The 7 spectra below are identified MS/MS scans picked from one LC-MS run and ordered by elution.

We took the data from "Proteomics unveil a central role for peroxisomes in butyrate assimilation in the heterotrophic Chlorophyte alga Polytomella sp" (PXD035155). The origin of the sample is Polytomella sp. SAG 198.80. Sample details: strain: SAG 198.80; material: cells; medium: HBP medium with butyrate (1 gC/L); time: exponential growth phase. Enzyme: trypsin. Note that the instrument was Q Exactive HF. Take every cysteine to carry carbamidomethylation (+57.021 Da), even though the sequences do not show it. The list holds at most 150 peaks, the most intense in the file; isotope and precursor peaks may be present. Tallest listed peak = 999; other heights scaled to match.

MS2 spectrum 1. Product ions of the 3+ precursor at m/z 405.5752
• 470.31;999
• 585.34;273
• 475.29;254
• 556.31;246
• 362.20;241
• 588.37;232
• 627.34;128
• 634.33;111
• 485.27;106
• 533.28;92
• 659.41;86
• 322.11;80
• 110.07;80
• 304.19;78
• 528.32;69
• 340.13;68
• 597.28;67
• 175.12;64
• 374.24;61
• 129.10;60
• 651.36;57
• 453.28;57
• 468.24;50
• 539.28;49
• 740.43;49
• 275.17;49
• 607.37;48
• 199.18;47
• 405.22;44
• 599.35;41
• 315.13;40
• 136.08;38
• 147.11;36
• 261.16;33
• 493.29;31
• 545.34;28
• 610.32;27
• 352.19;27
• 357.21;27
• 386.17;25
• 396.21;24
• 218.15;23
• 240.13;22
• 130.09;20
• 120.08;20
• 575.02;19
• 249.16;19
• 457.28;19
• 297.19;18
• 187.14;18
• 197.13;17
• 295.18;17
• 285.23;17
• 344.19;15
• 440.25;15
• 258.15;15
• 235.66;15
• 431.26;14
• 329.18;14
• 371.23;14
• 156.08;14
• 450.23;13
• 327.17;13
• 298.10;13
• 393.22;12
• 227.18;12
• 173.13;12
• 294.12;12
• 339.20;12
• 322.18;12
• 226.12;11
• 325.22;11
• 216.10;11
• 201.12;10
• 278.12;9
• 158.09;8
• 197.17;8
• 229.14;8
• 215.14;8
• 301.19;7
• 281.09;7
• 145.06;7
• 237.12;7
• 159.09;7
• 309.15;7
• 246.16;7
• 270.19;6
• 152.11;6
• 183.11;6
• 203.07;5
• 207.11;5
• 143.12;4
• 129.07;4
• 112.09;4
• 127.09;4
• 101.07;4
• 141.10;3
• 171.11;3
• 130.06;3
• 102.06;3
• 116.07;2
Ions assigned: 147.11 is y1 | 218.15 is y2 | 275.17 is y3 | 362.20 is y4 | 475.29 is y5 | 588.37 is y6 | 659.41 is y7 | 357.21 is b3 | 485.27 is b4 | 556.31 is b5 | 627.34 is b6 | 740.43 is b7 | 129.10 is y1-H2O | 130.09 is y1-NH3 | 201.12 is y2-NH3 | 258.15 is y3-NH3 | 344.19 is y4-H2O | 229.14 is y5-H2O²⁺ | 339.20 is b3-H2O | 468.24 is b4-NH3 | 539.28 is b5-NH3 | 610.32 is b6-NH3 | 528.32 is a5 | 599.35 is a6 | 216.10 is internal SGA | 315.13 is internal DQA | 329.18 is internal LSGA | 371.23 is internal LLSG | 386.17 is internal DQAA | 101.07 is Imm-Q
Candidate: KIDQAALLSGAK
Probability: 99%
Modified residues: none; Cleavages seen: 9 of 11

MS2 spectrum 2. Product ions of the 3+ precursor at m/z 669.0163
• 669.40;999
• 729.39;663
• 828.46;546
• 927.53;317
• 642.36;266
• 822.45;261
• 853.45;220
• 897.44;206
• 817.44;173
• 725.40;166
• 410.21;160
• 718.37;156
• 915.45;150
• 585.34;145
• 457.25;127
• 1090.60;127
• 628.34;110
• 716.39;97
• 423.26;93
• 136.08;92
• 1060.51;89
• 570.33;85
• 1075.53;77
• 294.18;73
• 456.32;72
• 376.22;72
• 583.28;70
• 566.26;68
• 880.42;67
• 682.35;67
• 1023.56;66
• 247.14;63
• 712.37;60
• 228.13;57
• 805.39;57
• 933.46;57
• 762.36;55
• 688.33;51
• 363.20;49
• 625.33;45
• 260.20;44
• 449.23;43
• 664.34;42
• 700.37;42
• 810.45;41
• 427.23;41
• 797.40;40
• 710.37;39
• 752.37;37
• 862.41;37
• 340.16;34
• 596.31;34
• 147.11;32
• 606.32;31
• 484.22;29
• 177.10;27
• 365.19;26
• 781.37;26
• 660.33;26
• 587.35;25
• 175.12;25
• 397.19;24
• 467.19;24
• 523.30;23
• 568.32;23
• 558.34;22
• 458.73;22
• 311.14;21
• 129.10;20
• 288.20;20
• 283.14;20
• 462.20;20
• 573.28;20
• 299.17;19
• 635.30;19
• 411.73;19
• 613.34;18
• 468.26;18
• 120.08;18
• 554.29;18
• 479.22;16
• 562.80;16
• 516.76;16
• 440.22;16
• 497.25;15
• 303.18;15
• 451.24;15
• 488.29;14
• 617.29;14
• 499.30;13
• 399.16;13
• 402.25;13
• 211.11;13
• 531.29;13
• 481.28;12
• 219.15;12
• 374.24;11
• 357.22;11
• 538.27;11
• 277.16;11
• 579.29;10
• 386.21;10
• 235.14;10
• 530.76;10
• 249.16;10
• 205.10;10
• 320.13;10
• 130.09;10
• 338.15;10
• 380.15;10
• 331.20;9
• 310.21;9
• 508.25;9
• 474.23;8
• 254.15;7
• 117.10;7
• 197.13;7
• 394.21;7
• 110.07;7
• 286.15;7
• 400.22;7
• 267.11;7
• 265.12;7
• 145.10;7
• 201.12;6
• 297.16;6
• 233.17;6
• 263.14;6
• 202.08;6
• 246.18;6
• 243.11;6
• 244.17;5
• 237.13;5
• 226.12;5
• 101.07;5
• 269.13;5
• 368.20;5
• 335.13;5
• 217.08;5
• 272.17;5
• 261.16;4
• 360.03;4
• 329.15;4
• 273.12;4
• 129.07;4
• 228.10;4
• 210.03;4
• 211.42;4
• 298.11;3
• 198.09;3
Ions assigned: 147.11 is y1 | 246.18 is y2 | 374.24 is y3 | 488.29 is y4 | 585.34 is y5 | 642.36 is y6 | 729.39 is y7 | 828.46 is y8 | 927.53 is y9 | 1090.60 is y10 | 228.13 is b2 | 299.17 is b3 | 386.21 is b4 | 499.30 is b5 | 613.34 is b6 | 700.37 is b7 | 915.45 is b9 | 129.10 is y1-H2O | 130.09 is y1-NH3 | 357.22 is y3-NH3 | 568.32 is y5-NH3 | 625.33 is y6-NH3 | 712.37 is y7-NH3 | 810.45 is y8-H2O | 211.11 is b2-NH3 | 368.20 is b4-H2O | 481.28 is b5-H2O | 596.31 is b6-NH3 | 682.35 is b7-H2O | 897.44 is b9-H2O | 1060.51 is b10-H2O | 201.12 is internal SL | 202.08 is internal NS | 235.14 is internal YV-CO | 237.13 is internal TY-CO | 243.11 is internal NQ | 263.14 is internal YV | 265.12 is internal TY | 269.13 is internal GPN | 340.16 is internal PNQ | 397.19 is internal GPNQ | 400.22 is internal QASL | 101.07 is Imm-Q | 136.08 is Imm-Y
Candidate: VQASLNSNTYVVSGPNQVK
Probability: 99%
Modified residues: none; Cleavages seen: 16 of 18; Protein: Nascent polypeptide-associated complex subunit beta (PPAR00522_LOCUS12989, A0A6U0WIK2)

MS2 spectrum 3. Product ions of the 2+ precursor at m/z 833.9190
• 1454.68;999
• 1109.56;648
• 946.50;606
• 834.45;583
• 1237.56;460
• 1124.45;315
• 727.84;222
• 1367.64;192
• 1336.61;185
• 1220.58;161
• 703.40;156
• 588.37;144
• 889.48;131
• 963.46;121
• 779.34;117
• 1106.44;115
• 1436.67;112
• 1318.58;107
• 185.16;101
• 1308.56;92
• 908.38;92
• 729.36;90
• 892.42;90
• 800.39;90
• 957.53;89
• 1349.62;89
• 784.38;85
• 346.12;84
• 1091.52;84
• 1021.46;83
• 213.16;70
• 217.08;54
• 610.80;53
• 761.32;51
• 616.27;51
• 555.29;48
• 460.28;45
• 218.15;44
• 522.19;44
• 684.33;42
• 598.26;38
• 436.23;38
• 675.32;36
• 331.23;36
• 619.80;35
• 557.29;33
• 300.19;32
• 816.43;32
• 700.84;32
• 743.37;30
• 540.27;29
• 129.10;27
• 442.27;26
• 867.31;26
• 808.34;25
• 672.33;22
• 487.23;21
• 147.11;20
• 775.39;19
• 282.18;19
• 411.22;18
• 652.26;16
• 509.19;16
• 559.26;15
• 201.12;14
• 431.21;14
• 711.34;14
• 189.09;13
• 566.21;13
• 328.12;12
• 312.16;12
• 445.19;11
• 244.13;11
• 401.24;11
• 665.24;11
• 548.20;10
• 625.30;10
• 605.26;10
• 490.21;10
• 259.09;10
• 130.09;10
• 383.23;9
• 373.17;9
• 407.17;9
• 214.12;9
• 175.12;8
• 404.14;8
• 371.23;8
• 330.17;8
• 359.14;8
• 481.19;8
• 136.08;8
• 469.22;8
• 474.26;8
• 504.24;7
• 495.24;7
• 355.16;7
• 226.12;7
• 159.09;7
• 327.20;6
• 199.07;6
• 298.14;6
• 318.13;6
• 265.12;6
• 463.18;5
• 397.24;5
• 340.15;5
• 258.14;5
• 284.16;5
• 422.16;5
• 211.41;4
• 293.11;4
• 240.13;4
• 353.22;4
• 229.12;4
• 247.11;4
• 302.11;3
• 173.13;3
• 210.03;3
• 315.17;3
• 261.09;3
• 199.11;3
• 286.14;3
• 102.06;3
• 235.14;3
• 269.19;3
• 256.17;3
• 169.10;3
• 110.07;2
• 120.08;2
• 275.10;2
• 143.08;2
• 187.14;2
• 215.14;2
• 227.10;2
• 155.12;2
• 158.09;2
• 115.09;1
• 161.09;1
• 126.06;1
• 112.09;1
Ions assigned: 147.11 is y1 | 218.15 is y2 | 331.23 is y3 | 460.28 is y4 | 588.37 is y5 | 703.40 is y6 | 889.48 is y7 | 946.50 is y8 | 1109.56 is y9 | 555.29 is y9²⁺ | 619.80 is y10²⁺ | 1367.64 is y11 | 684.33 is y11²⁺ | 1454.68 is y12 | 727.84 is y12²⁺ | 784.38 is y13²⁺ | 213.16 is b2 | 300.19 is b3 | 1336.61 is b11 | 129.10 is y1-H2O | 130.09 is y1-NH3 | 201.12 is y2-NH3 | 442.27 is y4-H2O | 610.80 is y10-H2O²⁺ | 675.32 is y11-H2O²⁺ | 1436.67 is y12-H2O | 775.39 is y13-H2O²⁺ | 282.18 is b3-H2O | 411.22 is b4-H2O | 540.27 is b5-H2O | 185.16 is a2 | 189.09 is internal SE-CO | 199.07 is internal SE-H2O | 217.08 is internal SE | 240.13 is internal KE-H2O | 244.13 is internal DK | 258.14 is internal KE | 259.09 is internal EE | 265.12 is internal EY-CO | 275.10 is internal EY-H2O | 293.11 is internal EY | 302.11 is internal WD | 312.16 is internal LSE-H2O | 328.12 is internal SEE-H2O | 330.17 is internal LSE | 346.12 is internal SEE | 353.22 is internal KEI-H2O | 355.16 is internal DKE-H2O | 359.14 is internal GWD | 371.23 is internal KEI | 373.17 is internal DKE | 407.17 is internal YGW | 487.23 is internal GWDK | 509.19 is internal SEEY | 522.19 is internal YGWD | 102.06 is Imm-E | 136.08 is Imm-Y | 159.09 is Imm-W
Candidate: VLSEEYGWDKEIAK
Probability: 99%
Modified residues: none; Cleavages seen: 13 of 13; Protein: Elongation factor Tu, chloroplastic (PPAR00522_LOCUS3207, A0A6U0UDS7)

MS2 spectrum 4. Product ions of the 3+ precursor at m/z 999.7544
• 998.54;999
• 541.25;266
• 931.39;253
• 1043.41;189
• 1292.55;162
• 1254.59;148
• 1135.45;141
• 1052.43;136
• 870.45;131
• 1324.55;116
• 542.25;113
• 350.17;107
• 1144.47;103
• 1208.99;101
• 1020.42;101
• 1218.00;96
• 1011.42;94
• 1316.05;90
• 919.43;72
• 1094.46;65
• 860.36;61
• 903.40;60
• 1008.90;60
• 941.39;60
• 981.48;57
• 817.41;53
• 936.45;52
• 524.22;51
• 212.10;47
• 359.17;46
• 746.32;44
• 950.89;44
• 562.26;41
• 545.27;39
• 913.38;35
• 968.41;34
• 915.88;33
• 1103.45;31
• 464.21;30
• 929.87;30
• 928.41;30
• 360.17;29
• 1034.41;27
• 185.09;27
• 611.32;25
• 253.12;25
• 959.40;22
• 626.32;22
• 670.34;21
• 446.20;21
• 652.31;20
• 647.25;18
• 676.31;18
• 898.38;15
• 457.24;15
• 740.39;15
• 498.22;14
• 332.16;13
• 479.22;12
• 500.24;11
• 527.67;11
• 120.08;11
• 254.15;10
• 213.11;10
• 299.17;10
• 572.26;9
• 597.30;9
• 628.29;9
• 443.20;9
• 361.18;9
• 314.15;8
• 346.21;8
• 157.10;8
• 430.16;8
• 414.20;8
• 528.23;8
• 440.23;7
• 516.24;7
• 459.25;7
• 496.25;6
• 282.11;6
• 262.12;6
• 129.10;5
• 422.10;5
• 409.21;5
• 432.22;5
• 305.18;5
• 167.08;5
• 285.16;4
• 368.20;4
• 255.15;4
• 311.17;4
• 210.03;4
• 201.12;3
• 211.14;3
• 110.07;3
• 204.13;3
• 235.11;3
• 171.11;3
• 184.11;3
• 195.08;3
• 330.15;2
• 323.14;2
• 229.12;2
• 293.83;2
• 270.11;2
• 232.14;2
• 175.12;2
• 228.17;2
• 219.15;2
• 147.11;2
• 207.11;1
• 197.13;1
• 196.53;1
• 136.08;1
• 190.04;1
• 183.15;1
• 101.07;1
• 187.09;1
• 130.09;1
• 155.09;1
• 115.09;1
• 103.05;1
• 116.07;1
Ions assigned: 253.12 is y2 | 350.17 is y3 | 464.21 is y4 | 981.48 is y9 | 647.25 is b5 | 746.32 is b6 | 860.36 is b7 | 931.39 is b8 | 929.87 is b16²⁺ | 1008.90 is b18²⁺ | 1052.43 is b19²⁺ | 1144.47 is b21²⁺ | 1218.00 is b22²⁺ | 1324.55 is b24²⁺ | 235.11 is y2-H2O | 332.16 is y3-H2O | 446.20 is y4-H2O | 545.27 is y5-H2O | 913.38 is b8-H2O | 1011.42 is b9-NH3 | 1043.41 is b19-H2O²⁺ | 1135.45 is b21-H2O²⁺ | 1208.99 is b22-H2O²⁺ | 1316.05 is b24-NH3²⁺ | 903.40 is a8 | 157.10 is internal SP-CO | 167.08 is internal SP-H2O | 184.11 is internal PN-CO | 185.09 is internal SP | 212.10 is internal PN | 285.16 is internal VNA | 311.17 is internal VNP | 110.07 is Imm-H | 120.08 is Imm-F | 213.11 is internal PN iso1
Candidate: EMDRDVNAPNM(+15.99)ETSDHSASPSFVNPSF
Probability: 90%
Modified residues: oxidation on M11; Cleavages seen: 12 of 26; Protein: Limiting CO2-inducible protein B/C beta carbonyic anhydrase domain-containing protein (PPAR00522_LOCUS7207, A0A7S0YBD0)

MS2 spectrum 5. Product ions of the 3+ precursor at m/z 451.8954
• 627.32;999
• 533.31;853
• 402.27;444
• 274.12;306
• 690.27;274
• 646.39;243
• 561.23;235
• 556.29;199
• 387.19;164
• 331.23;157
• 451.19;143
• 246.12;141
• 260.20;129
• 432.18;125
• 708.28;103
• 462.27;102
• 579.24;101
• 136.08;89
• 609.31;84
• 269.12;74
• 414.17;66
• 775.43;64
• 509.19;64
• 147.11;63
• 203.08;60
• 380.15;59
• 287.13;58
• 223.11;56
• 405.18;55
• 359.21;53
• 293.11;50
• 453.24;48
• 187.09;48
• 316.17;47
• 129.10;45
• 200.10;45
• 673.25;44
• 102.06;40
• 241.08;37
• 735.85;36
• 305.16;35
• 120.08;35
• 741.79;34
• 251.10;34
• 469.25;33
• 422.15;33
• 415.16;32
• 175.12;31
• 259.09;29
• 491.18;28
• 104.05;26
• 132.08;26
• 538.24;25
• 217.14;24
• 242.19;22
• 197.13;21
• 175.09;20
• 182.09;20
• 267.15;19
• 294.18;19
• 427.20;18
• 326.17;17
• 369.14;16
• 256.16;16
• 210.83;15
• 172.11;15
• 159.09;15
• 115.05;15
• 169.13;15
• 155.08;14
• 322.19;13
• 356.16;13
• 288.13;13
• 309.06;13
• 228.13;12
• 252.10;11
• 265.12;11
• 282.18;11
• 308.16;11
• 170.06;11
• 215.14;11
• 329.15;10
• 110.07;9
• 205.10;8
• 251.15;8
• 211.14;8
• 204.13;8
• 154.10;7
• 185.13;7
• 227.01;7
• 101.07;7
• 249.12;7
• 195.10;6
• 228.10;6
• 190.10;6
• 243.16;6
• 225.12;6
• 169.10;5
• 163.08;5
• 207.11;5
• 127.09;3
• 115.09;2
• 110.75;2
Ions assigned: 147.11 is y1 | 260.20 is y2 | 331.23 is y3 | 402.27 is y4 | 533.31 is y5 | 646.39 is y6 | 775.43 is y7 | 200.10 is b2 | 287.13 is b3 | 579.24 is b5 | 708.28 is b6 | 129.10 is y1-H2O | 242.19 is y2-H2O | 182.09 is b2-H2O | 269.12 is b3-H2O | 432.18 is b4-H2O | 561.23 is b5-H2O | 690.27 is b6-H2O | 101.07 is a1 | 172.11 is a2 | 175.09 is internal MA-CO | 185.13 is internal AL | 203.08 is internal MA | 223.11 is internal SY-CO | 241.08 is internal EE-H2O | 251.10 is internal SY | 256.16 is internal AAL | 259.09 is internal EE | 265.12 is internal YE-CO | 274.12 is internal MAA | 293.11 is internal YE | 316.17 is internal IMA | 380.15 is internal SYE | 422.15 is internal YEE | 509.19 is internal SYEE | 102.06 is Imm-E | 104.05 is Imm-M | 136.08 is Imm-Y
Candidate: QASYEEIMAALK
Probability: 99%
Modified residues: none; Cleavages seen: 9 of 11

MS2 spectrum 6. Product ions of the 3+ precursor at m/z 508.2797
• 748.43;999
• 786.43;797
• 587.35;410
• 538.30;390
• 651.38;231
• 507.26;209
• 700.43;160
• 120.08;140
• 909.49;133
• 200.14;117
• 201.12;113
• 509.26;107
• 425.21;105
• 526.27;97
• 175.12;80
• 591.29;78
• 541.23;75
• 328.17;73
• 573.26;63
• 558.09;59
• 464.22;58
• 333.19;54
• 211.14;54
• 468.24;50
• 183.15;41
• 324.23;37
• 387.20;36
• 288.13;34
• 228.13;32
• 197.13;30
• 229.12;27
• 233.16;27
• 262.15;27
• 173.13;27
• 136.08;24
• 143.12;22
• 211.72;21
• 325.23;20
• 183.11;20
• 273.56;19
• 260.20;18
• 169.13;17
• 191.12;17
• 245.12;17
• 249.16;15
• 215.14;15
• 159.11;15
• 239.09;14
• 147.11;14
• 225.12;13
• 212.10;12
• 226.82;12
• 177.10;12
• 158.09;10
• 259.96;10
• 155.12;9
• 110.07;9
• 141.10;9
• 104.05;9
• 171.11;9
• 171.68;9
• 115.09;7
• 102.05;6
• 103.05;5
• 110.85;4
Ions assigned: 175.12 is y1 | 262.15 is y2 | 425.21 is y3 | 538.30 is y4 | 651.38 is y5 | 748.43 is y6 | 158.09 is y1-NH3 | 245.12 is y2-NH3 | 288.13 is b3-H2O | 387.20 is b4-H2O | 573.26 is b6-H2O | 191.12 is a2 | 143.12 is internal VA-CO | 171.11 is internal VA | 183.15 is internal PL-CO | 201.12 is internal DL-CO | 211.14 is internal PL | 229.12 is internal DL | 324.23 is internal PLL | 120.08 is Imm-F | 136.08 is Imm-Y
Candidate: FASVADLAPLLYSR
Probability: 99%
Modified residues: none; Cleavages seen: 6 of 13; Protein: glycine--tRNA ligase (PPAR00522_LOCUS5943, A0A7S0YAM2)

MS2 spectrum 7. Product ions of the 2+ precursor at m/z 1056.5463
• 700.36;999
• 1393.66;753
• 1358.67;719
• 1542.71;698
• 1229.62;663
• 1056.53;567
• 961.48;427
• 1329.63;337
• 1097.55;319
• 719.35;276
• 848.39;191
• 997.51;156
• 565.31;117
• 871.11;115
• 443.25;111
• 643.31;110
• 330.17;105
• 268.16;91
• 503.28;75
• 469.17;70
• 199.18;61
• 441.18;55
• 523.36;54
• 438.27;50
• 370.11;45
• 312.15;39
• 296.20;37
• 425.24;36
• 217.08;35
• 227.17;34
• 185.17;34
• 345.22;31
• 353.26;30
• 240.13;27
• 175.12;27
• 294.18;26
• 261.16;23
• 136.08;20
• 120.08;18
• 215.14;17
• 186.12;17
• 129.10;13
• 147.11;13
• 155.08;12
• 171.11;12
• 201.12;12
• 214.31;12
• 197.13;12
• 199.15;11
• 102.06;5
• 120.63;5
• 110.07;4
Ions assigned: 147.11 is y1 | 503.28 is y4 | 719.35 is y6 | 848.39 is y7 | 961.48 is y8 | 1393.66 is y12 | 227.17 is b2 | 443.25 is b4 | 129.10 is y1-H2O | 296.20 is b3-H2O | 425.24 is b4-H2O | 199.18 is a2 | 1056.53 is prec²⁺ | 312.15 is internal ISE-H2O | 330.17 is internal ISE | 102.06 is Imm-E | 120.08 is Imm-F | 136.08 is Imm-Y
Candidate: LISELYGDFILESEQIDK
Probability: 90%
Modified residues: none; Cleavages seen: 8 of 17; Protein: MI domain-containing protein (PPAR00522_LOCUS18291, A0A7S0VHJ9)